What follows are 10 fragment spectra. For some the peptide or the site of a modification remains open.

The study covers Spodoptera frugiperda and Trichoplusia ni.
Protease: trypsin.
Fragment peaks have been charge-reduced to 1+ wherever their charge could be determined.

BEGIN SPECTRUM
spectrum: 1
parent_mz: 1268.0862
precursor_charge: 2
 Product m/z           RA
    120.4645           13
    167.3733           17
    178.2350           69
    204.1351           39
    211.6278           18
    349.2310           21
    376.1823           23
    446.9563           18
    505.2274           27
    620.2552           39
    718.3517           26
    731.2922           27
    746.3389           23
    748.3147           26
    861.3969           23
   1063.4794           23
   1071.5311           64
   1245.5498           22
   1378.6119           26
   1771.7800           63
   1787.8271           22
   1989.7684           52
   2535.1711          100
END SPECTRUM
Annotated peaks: [(2535.1711, "precursor"), (620.2552, "y5"), (505.2274, "y4"), (1378.6119, "y11-H2O"), (376.1823, "y3"), (1787.8271, "b14")]
Shortlist:
1. [Gln->pyro-Glu]-QIQDRC[Carbamidomethyl]QNILM[Oxidation]QM[Oxidation]LKDEDNK	tentative, 60%
Neutral mass: 2534.158 Da

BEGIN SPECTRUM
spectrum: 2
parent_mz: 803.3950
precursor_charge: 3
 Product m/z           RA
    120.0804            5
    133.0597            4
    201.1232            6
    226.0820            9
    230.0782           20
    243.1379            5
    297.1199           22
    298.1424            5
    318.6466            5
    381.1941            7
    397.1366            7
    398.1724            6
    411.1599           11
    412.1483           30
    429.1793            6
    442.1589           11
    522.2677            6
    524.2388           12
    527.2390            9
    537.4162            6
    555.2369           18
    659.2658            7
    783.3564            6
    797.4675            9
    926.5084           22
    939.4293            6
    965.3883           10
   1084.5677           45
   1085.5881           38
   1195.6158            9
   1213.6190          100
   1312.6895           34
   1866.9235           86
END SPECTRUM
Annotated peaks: [(1213.6190, "y10"), (1866.9235, "y16"), (1312.6895, "y11"), (412.1483, "b4-NH3"), (297.1199, "b3-NH3"), (926.5084, "y7"), (230.0782, "internal-DN"), (555.2369, "internal-PDDNL"), (411.1599, "b4-H2O"), (442.1589, "internal-PDDN"), (965.3883, "b9-H2O"), (226.0820, "b2-NH3"), (797.4675, "y6"), (1195.6158, "y10-H2O"), (120.0804, "imm F")]
Shortlist:
1. QNADIPDDNLVEGTEAYFLRK	fairly confident, 90%
Formula: C105H162N28O37 | Mass error: -1.0 ppm | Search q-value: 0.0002 | Protein match: Uncharacterized protein LOC113503217 isoform X2 (LOC113503217, A0A7E5WJN7) | Neutral mass: 2407.163 Da

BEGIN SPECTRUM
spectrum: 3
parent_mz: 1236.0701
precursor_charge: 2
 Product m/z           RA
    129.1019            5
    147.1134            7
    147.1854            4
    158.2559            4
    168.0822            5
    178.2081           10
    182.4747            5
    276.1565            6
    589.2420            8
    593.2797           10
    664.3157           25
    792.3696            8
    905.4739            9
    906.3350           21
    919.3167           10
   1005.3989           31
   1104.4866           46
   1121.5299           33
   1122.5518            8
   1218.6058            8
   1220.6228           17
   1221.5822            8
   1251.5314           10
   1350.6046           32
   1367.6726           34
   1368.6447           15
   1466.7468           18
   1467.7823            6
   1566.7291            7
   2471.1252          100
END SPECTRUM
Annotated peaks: [(2471.1252, "precursor"), (1104.4866, "b10"), (1367.6726, "y12"), (1121.5299, "y10"), (1350.6046, "b12"), (1005.3989, "b9"), (664.3157, "y6"), (906.3350, "b8"), (1466.7468, "y13"), (1220.6228, "y11"), (1251.5314, "b11"), (593.2797, "y5"), (905.4739, "y8"), (589.2420, "b5"), (792.3696, "y7"), (147.1134, "y1"), (276.1565, "y2"), (129.1019, "y1-H2O")]
Shortlist:
1. KESDESDDVVFVSEIQATSEEK	confident, 99%
Formula: C103H163N25O45 | Mass error: +0.9 ppm | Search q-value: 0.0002 | Protein match: E3 SUMO-protein ligase RanBP2-like (LOC113492734, A0A7E5VD10) | Neutral mass: 2470.126 Da

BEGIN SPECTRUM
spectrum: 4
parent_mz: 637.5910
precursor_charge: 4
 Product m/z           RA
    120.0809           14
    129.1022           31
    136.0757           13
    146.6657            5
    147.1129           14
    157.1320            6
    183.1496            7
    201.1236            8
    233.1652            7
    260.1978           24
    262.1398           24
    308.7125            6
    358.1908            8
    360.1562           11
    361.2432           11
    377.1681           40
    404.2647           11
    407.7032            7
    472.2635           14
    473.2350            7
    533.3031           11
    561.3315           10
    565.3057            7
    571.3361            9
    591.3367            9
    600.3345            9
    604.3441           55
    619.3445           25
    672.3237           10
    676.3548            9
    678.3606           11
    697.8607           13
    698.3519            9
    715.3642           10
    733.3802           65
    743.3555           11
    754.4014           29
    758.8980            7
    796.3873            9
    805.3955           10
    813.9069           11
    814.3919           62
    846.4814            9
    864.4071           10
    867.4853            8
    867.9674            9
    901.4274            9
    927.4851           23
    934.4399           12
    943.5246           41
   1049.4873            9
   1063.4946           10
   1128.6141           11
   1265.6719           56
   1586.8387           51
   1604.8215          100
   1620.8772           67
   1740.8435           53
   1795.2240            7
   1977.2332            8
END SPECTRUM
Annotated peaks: [(1604.8215, "b15"), (1620.8772, "y14"), (733.3802, "y6"), (814.3919, "b8"), (1265.6719, "y11"), (604.3441, "y5"), (1586.8387, "b15-H2O"), (943.5246, "y8"), (129.1022, "y1-H2O"), (754.4014, "y13^2"), (927.4851, "b9"), (472.2635, "y8^2"), (147.1129, "y1"), (697.8607, "y12^2"), (533.3031, "y4"), (1128.6141, "y10"), (404.2647, "y3"), (743.3555, "b7"), (672.3237, "b6"), (715.3642, "b20^3"), (846.4814, "y7"), (796.3873, "b8-H2O"), (358.1908, "y6-H2O^2"), (867.4853, "y15^2"), (407.7032, "b8^2"), (758.8980, "b14-NH3^2")]
Shortlist:
1. EGKEEVAAILLEHNAPIEAETRK	confident, 99%
Formula: C110H183N31O38 | Mass error: +0.3 ppm | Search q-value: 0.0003 | Protein match: Ankyrin-1-like isoform X1 (LOC113497879, A0A7E5VYS0) | Neutral mass: 2546.335 Da

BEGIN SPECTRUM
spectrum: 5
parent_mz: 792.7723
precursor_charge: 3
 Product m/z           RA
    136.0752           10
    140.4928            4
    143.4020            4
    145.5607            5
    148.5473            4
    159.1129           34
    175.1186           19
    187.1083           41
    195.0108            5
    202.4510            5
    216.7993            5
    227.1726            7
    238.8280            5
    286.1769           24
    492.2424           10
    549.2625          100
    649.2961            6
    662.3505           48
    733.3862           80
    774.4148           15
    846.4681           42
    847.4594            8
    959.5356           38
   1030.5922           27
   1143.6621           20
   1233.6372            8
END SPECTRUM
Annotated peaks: [(549.2625, "y5"), (733.3862, "y7"), (662.3505, "y6"), (846.4681, "y8"), (187.1083, "b2"), (159.1129, "a2"), (1030.5922, "y10"), (286.1769, "b3"), (175.1186, "y1"), (492.2424, "y4"), (136.0752, "imm Y"), (1233.6372, "b12")]
Shortlist:
1. SVVSSPLSAEYLLALLALGTTDR	confident, 99%
Formula: C106H178N26O35 | Mass error: +0.1 ppm | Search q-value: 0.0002 | Protein match: Antichymotrypsin-2-like isoform X1 (LOC113492637, A0A7E5VCJ0) | Neutral mass: 2375.295 Da

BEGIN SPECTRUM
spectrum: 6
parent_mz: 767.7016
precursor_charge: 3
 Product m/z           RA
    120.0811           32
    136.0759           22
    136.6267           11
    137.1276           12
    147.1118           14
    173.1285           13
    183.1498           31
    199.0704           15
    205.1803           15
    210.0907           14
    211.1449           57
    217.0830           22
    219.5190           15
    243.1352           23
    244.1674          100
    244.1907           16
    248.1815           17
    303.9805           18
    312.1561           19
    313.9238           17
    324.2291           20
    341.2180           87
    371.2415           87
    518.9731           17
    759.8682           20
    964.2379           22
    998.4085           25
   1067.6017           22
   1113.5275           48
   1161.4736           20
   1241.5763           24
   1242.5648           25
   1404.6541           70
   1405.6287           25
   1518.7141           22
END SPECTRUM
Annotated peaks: [(244.1674, "y2"), (1404.6541, "y10"), (1113.5275, "y8"), (120.0811, "imm F"), (1241.5763, "y9"), (136.0759, "imm Y"), (217.0830, "b2"), (324.2291, "internal-PII"), (312.1561, "b3-H2O"), (199.0704, "b2-H2O"), (147.1118, "y1")]
Shortlist:
1. ESLEDPIIYQFMQHYYPK	fairly confident, 90%
Formula: C108H153N23O31S | Mass error: +0.3 ppm | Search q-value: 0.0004 | Protein match: ubiquitinyl hydrolase 1 (LOC113498786, A0A7E5W283) | Neutral mass: 2300.083 Da

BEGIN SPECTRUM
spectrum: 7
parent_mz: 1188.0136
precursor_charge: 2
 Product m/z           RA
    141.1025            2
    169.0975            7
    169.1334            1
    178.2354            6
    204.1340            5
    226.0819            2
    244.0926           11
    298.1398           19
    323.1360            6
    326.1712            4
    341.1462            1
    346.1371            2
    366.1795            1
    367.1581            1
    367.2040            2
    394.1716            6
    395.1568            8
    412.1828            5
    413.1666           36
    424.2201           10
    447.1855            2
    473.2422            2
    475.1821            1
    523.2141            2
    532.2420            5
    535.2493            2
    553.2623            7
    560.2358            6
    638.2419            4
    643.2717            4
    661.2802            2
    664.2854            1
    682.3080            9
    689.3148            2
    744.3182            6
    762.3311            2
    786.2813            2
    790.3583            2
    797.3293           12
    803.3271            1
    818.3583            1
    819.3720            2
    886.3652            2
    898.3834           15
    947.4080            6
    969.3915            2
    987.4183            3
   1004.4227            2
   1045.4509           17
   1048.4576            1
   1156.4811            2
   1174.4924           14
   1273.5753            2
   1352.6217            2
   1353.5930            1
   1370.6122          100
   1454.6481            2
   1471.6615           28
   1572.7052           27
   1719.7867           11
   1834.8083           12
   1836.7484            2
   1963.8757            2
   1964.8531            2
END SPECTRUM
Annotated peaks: [(1370.6122, "y12"), (413.1666, "internal-PAED"), (1471.6615, "y13"), (1572.7052, "y14"), (298.1398, "internal-PAE"), (1045.4509, "y9"), (898.3834, "y8"), (1174.4924, "y10"), (797.3293, "y7"), (1834.8083, "y16"), (244.0926, "b2"), (1719.7867, "y15"), (424.2201, "y4"), (682.3080, "y6"), (395.1568, "b4-NH3"), (169.0975, "internal-PA"), (553.2623, "y5"), (394.1716, "b4-H2O"), (560.2358, "internal-PAEDF"), (323.1360, "b3-H2O"), (412.1828, "b4"), (204.1340, "y2"), (326.1712, "internal-PVE"), (638.2419, "b6-H2O"), (987.4183, "b9-H2O"), (141.1025, "internal-PA-CO"), (226.0819, "b2-H2O"), (689.3148, "internal-PVEFTD"), (886.3652, "b8-H2O"), (1273.5753, "y11"), (523.2141, "b5-H2O"), (786.2813, "b7-NH3"), (473.2422, "internal-PVEF"), (1454.6481, "y13-NH3"), (1352.6217, "y12-H2O"), (1963.8757, "y17"), (661.2802, "internal-PAEDFT"), (535.2493, "y5-H2O"), (1156.4811, "y10-H2O"), (367.2040, "y3"), (341.1462, "b3"), (664.2854, "y6-H2O"), (803.3271, "b7"), (1353.5930, "y12-NH3")]
Shortlist:
1. ENPAEDFTTPVEFTDEEGYGK	confident, 99%
Formula: C104H147N23O41 | Mass error: +0.1 ppm | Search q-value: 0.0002 | Neutral mass: 2374.013 Da

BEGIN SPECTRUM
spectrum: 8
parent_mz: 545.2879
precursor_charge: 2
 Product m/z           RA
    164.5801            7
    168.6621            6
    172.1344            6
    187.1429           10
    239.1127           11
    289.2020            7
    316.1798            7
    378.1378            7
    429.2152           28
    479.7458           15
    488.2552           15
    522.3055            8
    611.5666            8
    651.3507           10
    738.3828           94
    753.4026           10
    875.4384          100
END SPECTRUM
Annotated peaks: [(875.4384, "y7"), (738.3828, "y6"), (429.2152, "y7-H2O^2"), (479.7458, "y8-H2O^2"), (239.1127, "internal-TH"), (651.3507, "y5"), (187.1429, "a2"), (522.3055, "y4")]
Shortlist:
1. LTHSEAYIR	confident, 99%
Formula: C48H76N14O15 | Mass error: -0.2 ppm | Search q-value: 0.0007 | Neutral mass: 1088.561 Da

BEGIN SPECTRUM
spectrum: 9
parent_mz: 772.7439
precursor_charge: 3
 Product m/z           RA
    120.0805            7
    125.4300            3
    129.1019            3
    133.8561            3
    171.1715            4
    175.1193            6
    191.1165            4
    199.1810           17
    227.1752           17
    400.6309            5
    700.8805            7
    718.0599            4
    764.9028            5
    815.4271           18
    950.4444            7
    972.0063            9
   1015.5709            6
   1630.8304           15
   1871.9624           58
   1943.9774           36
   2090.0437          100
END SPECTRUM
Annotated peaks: [(2090.0437, "y17"), (1871.9624, "y15"), (815.4271, "y13^2"), (199.1810, "a2"), (227.1752, "b2"), (972.0063, "y16^2"), (120.0805, "imm F"), (175.1193, "y1"), (764.9028, "y12^2")]
Shortlist:
1. LLFANQTEEDILLRNELER	fairly confident, 90%
Formula: C101H166N28O34 | Mass error: -1.0 ppm | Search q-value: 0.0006 | Protein match: NADH-cytochrome b5 reductase (LOC113508463, A0A7E5X2B7) | Neutral mass: 2315.210 Da

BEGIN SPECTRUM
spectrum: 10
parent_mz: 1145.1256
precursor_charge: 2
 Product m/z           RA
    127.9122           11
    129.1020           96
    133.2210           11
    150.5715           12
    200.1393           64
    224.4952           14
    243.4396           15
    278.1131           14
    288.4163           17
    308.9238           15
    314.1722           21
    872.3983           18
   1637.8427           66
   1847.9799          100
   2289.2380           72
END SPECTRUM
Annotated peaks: [(1847.9799, "y17"), (129.1020, "y1-H2O"), (2289.2380, "precursor"), (1637.8427, "y15"), (314.1722, "b3")]
Shortlist:
1. LEAKPLPLTSDAATDYMLIVK	tentative, 60%
Neutral mass: 2288.237 Da